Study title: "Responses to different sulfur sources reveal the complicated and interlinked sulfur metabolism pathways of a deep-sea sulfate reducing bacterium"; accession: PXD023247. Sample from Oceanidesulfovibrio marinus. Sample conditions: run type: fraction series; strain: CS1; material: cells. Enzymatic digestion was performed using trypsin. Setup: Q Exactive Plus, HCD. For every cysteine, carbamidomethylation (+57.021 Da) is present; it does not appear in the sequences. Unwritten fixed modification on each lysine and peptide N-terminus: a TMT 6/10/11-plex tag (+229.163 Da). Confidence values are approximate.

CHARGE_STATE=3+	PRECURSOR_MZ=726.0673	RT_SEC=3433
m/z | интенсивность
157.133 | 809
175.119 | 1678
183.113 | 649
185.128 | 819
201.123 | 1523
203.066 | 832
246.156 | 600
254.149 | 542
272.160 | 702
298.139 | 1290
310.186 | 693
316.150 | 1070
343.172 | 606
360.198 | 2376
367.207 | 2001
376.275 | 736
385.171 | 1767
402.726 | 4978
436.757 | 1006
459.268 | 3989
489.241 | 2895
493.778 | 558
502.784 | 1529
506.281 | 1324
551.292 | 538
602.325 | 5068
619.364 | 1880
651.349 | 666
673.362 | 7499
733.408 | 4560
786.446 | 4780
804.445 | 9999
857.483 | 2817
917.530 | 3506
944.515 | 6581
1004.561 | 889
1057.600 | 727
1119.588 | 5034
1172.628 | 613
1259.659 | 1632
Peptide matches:
1) EFLNAISDISALAIENAR [firm]
Modified residues: only the fixed ones
Elemental formula: C93[13C]4H159N24[15N]O31
Calculated monoisotopic mass: 2175.1738 Da
Precursor mass error: +2.9 ppm
Cleavages seen: 16 of 17
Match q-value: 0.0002
Protein: GAF domain-containing protein (DQK91_11215, A0A6P1ZK94)
Protein positions: 147-164
Order taken from the database: E1-F2
Peak labels:
m/z 175.119: y1
m/z 246.156: y2
m/z 360.198: y3
m/z 489.241: y4
m/z 602.325: y5
m/z 673.362: y6
m/z 786.446: y7
m/z 857.483: y8
m/z 944.515: y9
m/z 1057.600: y10
m/z 1172.628: y11
m/z 1259.659: y12
m/z 506.281: b2
m/z 619.364: b3
m/z 733.408: b4
m/z 804.445: b5
m/z 917.530: b6
m/z 1004.561: b7
m/z 1119.588: b8
m/z 343.172: y3-NH3
m/z 157.133: int. AI-CO
m/z 183.113: int. IS-H2O
m/z 185.128: int. AI
m/z 201.123: int. IS
m/z 203.066: int. SD
m/z 254.149: int. AIS-H2O
m/z 272.160: int. AIS
m/z 298.139: int. ISD-H2O
m/z 316.150: int. ISD